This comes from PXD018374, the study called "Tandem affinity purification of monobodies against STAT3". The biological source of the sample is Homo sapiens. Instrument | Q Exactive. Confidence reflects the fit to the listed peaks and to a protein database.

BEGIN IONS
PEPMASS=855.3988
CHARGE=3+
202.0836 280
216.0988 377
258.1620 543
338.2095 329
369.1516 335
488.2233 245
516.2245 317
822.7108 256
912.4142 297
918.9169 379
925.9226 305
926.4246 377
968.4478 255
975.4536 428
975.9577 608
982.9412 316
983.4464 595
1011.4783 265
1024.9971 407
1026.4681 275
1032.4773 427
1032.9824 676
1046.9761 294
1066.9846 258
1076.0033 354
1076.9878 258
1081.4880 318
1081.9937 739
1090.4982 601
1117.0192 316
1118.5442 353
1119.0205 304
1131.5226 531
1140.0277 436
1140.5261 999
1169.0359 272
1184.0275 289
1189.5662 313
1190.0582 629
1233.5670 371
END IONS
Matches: unidentified
Observed mass: 2563.175 Da